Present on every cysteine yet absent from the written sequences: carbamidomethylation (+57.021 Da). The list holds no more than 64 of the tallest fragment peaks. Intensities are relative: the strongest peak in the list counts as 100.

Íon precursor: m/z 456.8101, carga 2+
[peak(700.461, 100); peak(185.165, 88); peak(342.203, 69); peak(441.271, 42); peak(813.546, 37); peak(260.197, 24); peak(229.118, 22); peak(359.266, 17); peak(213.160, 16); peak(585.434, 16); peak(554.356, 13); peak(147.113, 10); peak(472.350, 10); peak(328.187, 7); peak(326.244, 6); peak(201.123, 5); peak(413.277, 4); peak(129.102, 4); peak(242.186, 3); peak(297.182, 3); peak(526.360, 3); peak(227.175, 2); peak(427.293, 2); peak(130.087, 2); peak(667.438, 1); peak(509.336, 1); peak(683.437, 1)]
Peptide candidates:
  VIDLLVIK, 0.99
Mods: none
Elemental formula: C44H81N9O11
Explained intensity: 98%
Bonds covered: 7 of 7
Precursor neutral mass: 911.606 Da
Explained peaks: 129.10: y1-H2O | 130.09: y1-NH3 | 147.11: y1 | 185.17: a2 | 201.12: internal ID-CO | 213.16: b2 | 227.18: internal LL | 229.12: internal ID | 242.19: y2-H2O | 260.20: y2 | 326.24: internal LLV | 328.19: b3 | 342.20: internal IDL | 359.27: y3 | 413.28: a4 | 441.27: b4 | 472.35: y4 | 526.36: a5 | 554.36: b5 | 585.43: y5 | 683.44: y6-NH3 | 700.46: y6 | 813.55: y7

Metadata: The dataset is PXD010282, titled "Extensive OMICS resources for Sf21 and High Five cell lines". Organisms in this study: Spodoptera frugiperda and Trichoplusia ni. Sample conditions: strain: High Five; material: cells; extract: tryptic peptides, high pH reversed-phase prefractionated; method: MaxQuant Andromeda peak list, HCD FTMS. The peptides come from proteins digested with trypsin. Multiply charged fragments may be listed at their singly charged m/z, since the data were charge-deconvoluted.